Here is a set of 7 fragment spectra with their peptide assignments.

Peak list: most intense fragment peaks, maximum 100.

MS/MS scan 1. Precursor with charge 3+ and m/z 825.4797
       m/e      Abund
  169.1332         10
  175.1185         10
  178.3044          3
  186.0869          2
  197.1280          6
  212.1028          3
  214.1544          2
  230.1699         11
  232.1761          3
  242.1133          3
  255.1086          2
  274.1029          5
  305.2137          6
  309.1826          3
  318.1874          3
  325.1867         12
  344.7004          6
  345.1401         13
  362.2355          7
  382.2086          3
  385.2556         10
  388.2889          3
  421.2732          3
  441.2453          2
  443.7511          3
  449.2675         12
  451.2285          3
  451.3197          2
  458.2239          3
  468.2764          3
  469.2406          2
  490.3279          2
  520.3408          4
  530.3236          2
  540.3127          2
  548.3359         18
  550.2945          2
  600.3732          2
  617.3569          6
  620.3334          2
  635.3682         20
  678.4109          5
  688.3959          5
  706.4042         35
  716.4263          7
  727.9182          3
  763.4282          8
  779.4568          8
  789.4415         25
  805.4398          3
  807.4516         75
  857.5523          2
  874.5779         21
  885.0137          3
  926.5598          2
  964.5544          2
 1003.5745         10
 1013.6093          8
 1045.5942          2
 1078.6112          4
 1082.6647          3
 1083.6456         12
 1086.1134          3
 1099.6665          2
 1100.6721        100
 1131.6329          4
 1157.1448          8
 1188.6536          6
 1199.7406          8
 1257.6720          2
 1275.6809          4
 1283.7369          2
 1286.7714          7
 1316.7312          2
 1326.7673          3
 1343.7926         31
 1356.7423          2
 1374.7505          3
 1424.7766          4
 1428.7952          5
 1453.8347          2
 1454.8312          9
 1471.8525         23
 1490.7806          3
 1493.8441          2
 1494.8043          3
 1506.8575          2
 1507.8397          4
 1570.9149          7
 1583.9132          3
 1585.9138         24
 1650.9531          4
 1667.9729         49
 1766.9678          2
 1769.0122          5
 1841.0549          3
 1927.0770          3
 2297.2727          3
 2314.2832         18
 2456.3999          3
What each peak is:
169.13 int PV-CO
175.12 y1
186.09 int QG
197.13 int PV
305.21 tag ion
325.19 int PVQ
362.24 b1
382.21 int PVQG
385.26 y3
421.27 a2
449.27 b2
469.24 int PVQGS
490.33 int GK[+304.2071]
520.34 a3
530.32 b3-H2O
548.34 b3
600.37 y8++
617.36 b4-H2O
635.37 b4
678.41 a5
688.40 b5-H2O
706.40 b5
716.43 int PEGK[+304.2071]
727.92 y11-NH3++
779.46 a6
789.44 b6-H2O
807.45 b6
857.55 y5-NH3
874.58 y5
885.01 y14++
926.56 int PEGK[+304.2071]PI
1003.57 b8
1045.59 b16++
1082.66 y7-H2O
1083.65 y7-NH3
1100.67 y7
1131.63 b9
1188.65 b10
1199.74 y8
1257.67 b11-H2O
1275.68 b11
1286.77 y9
1326.77 y10-NH3
1343.79 y10
1356.74 b12-H2O
1374.75 b12
1453.83 y11-H2O
1454.83 y11-NH3
1471.85 y11
1570.91 y12
1650.95 y13-NH3
1667.97 y13
1769.01 y14
1927.08 y16
ID: [+304.2071]-GSVSATPVQGSVPEGK[+304.2071]PIR
Confidence: firm, 99%
Theoretical neutral mass: 2473.4150 Da | Explained intensity: 76%

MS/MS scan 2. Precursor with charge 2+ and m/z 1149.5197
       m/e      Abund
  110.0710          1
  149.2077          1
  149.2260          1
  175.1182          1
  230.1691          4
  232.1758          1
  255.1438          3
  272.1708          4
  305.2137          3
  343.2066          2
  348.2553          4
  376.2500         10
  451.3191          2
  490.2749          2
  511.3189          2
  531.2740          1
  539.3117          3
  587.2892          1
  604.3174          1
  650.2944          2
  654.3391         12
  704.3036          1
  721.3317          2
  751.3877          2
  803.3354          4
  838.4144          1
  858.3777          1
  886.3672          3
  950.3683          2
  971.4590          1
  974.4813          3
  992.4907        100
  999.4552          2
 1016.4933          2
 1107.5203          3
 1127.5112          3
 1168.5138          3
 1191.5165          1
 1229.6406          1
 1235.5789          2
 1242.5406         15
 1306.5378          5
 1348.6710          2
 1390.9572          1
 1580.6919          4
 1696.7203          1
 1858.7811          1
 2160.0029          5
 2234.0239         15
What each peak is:
175.12 y1
255.14 y2-NH3
272.17 y2
305.21 tag ion
343.21 y3
348.26 a1
376.25 b1
490.27 y4
511.32 a2
539.31 b2
587.29 y5-NH3
604.32 y5
650.29 int PGSFNF
654.34 b3
751.39 y6
803.34 b4
838.41 y7
886.37 b5-CH4SO
950.37 b5
974.48 y9-H2O
992.49 y9
999.46 b6-CH4SO
1107.52 y10
1127.51 b7-CH4SO
1191.52 b7
1235.58 y11
1242.54 b8-CH4SO
1306.54 b8
1348.67 y12
1580.69 y14-CH4SO
1858.78 y16-CH4SO
ID: [+304.2071]-AYDC[+45.9877]M[+15.9949]LQDPGSFNFAPR
Confidence: good, 90%

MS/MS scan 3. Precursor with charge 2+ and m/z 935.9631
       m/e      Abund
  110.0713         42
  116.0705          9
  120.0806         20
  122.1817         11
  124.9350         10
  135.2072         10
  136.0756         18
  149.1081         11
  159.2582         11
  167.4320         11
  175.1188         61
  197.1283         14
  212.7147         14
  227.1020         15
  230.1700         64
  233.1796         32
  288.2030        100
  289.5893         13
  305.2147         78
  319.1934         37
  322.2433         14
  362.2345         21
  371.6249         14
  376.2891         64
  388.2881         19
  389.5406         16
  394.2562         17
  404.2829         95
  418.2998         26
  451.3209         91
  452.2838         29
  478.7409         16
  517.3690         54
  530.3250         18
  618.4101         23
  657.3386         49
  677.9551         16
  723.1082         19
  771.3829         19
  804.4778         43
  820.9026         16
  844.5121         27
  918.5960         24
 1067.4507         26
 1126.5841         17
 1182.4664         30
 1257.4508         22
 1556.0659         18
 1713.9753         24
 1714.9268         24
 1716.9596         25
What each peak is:
120.08 imm. F
305.21 tag ion
376.29 a1
404.28 b1
451.32 y1
517.37 b2
618.41 b3
657.34 y3
771.38 y4
804.48 b5
1067.45 y6
1182.47 y7
ID: [+304.2071]-VLTADFC[+45.9877]NGC[+45.9877]K[+304.2071]
Confidence: good, 90%

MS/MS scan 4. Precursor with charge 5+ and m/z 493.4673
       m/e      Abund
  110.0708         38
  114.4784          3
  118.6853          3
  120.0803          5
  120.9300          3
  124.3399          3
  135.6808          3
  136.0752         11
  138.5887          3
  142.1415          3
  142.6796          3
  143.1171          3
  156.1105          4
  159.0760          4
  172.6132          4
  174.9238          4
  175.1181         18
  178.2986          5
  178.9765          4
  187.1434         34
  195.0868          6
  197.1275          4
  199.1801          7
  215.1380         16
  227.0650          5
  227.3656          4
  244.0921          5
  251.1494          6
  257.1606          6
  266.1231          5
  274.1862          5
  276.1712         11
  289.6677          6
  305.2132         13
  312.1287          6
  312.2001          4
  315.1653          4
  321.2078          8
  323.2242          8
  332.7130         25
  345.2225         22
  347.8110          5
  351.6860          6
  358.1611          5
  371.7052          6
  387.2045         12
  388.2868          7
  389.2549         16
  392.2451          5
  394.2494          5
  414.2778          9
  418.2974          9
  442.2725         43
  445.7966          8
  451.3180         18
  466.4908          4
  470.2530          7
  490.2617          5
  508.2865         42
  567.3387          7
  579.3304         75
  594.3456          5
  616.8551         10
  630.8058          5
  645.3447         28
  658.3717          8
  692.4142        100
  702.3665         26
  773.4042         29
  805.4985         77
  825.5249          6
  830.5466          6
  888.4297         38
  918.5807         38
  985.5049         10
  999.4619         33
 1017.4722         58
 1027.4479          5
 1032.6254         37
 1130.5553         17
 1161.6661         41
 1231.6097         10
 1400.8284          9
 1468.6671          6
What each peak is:
110.07 imm. H
136.08 imm. Y
175.12 y1
187.14 int TL-CO
195.09 int GH
197.13 int TL-H2O
215.14 int TL
244.09 int NE
251.15 int HL
257.16 y2-NH3
266.12 int AGH
274.19 y2
305.21 tag ion
345.22 y3
351.69 y6++
358.16 int LED
387.20 y7++
394.25 b4-H2O++
414.28 a1
442.27 b1
508.29 y4
579.33 b2
616.86 b8++
645.34 y5
658.37 b9-H2O++
692.41 b3
702.37 y6
773.40 y7
805.50 b4
888.43 y8
918.58 b5
999.46 y9-H2O
1017.47 y9
1032.63 b6
1130.56 y10
1161.67 b7
1231.61 y11
ID: [+304.2071]-HHLIINEATLEDAGHYAVR
Confidence: firm, 99%
Theoretical neutral mass: 2462.2991 Da | Explained intensity: 76%

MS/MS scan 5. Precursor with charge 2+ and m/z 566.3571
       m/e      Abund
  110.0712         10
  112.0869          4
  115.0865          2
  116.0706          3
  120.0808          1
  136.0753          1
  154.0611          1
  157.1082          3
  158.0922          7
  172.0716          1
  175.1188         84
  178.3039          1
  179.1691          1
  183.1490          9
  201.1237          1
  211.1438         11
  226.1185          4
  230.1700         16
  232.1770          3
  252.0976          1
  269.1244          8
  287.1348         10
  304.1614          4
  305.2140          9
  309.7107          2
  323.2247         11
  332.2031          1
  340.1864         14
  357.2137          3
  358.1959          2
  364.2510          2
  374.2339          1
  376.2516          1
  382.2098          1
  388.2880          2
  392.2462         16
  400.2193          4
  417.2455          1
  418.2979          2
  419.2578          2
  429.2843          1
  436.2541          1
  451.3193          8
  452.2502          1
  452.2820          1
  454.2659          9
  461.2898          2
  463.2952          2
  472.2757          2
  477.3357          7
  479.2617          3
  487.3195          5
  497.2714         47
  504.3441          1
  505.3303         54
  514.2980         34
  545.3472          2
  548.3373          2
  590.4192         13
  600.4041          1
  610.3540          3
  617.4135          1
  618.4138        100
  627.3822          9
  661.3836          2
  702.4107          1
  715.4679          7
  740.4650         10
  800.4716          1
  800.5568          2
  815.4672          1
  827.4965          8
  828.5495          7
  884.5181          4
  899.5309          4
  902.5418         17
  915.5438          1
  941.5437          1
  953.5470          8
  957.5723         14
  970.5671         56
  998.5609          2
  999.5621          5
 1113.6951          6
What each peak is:
112.09 imm. R-NH3
157.11 y1-H2O
158.09 y1-NH3
175.12 y1
183.15 int IP-CO
211.14 int IP
287.13 y2-NH3
304.16 y2
305.21 tag ion
340.19 int PLE
364.25 a1
392.25 b1
400.22 y3-NH3
417.25 y3
477.34 a2
487.32 b2-H2O
497.27 y4-NH3
505.33 b2
514.30 y4
590.42 a3
600.40 b3-H2O
610.35 y5-NH3
618.41 b3
627.38 y5
715.47 b4
740.47 y6
800.56 a5
828.55 b5
ID: [+304.2071]-SLIPLER
Confidence: firm, 99%
Theoretical neutral mass: 1130.6984 Da | Explained intensity: 65%

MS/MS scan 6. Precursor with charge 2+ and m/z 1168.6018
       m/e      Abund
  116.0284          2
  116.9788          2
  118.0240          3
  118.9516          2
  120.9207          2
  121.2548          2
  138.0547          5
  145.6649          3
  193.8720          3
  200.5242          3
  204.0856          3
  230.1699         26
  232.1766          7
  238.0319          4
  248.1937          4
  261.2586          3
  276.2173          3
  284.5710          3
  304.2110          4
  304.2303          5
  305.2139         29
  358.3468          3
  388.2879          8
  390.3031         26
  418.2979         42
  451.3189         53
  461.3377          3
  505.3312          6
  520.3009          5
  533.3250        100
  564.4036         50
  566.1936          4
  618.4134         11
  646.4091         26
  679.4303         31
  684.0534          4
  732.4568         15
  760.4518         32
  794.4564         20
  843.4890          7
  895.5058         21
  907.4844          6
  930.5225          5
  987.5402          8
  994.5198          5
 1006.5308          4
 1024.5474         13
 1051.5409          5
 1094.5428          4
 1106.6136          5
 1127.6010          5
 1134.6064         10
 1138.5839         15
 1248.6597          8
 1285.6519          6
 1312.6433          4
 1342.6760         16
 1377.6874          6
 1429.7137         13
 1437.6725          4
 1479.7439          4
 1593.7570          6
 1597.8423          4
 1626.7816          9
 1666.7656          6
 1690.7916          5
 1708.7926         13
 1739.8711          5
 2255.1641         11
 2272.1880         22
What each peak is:
305.21 tag ion
390.30 a1
418.30 b1
451.32 y1
505.33 a2
533.33 b2
564.40 y2
618.41 a3
646.41 b3
679.43 y3
732.46 a4
760.45 b4
794.46 y4
843.49 b5-CH4SO
895.51 y5
907.48 b5
930.52 b6-CH4SO
987.54 b7-CH4SO
994.52 b6
1006.53 y6-H2O
1024.55 y6
1051.54 b7
1134.61 b8-CH4SO
1138.58 y7
1248.66 b9-CH4SO
1285.65 y8
1312.64 b9
1342.68 y9
1377.69 b10-CH4SO
1429.71 y10
1626.78 y12-CH4SO
1690.79 y12
1708.79 b13-CH4SO
1739.87 y13-CH4SO
ID: [+304.2071]-IDINM[+15.9949]SGFNETDDLK[+304.2071]
Confidence: firm, 99%
Theoretical neutral mass: 2335.1863 Da | Explained intensity: 77%

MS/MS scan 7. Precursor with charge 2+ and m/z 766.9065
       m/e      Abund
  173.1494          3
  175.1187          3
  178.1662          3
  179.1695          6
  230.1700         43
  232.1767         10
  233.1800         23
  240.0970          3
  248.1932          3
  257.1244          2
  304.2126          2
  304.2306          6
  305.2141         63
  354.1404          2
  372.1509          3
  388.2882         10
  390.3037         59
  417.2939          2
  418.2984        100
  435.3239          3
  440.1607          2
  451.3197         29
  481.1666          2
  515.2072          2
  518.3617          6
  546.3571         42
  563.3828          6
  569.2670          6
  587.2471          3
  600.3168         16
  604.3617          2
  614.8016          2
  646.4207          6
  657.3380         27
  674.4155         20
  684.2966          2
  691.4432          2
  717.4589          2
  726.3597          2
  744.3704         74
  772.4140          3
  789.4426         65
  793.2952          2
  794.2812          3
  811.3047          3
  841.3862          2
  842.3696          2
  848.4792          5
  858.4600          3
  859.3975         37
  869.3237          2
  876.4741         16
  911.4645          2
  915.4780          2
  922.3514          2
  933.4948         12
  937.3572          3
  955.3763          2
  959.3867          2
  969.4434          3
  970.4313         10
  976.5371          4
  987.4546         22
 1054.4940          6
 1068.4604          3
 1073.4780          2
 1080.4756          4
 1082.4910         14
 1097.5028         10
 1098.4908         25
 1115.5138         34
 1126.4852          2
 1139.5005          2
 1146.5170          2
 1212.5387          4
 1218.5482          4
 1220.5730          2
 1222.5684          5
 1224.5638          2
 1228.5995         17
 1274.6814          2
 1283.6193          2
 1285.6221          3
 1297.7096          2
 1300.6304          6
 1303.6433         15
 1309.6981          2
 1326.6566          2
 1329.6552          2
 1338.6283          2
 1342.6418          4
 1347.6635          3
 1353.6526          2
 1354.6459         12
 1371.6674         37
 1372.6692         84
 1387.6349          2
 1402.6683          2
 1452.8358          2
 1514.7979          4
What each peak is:
257.12 int QQ
305.21 tag ion
372.15 int QQD
390.30 a1
418.30 b1
451.32 y1
518.36 a2
546.36 b2
600.32 y2
646.42 a3
657.34 y3
674.42 b3
726.36 y4-H2O
744.37 y4
772.41 b4-NH3
789.44 b4
841.39 y5-H2O
842.37 y5-NH3
848.48 a5
858.46 b5-H2O
859.40 y5
876.47 b5
915.48 b6-H2O
933.49 b6
969.44 y6-H2O
970.43 y6-NH3
987.45 y6
1054.49 a7
1082.49 b7
1097.50 y7-H2O
1098.49 y7-NH3
1115.51 y7
ID: [+304.2071]-IQQDSGC[+45.9877]K[+304.2071]
Confidence: good, 90%

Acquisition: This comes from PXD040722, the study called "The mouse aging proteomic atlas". Sample source (organism): Mus musculus. Proteolysis was carried out with trypsin. The experiment used Orbitrap Fusion Lumos as its mass spectrometer.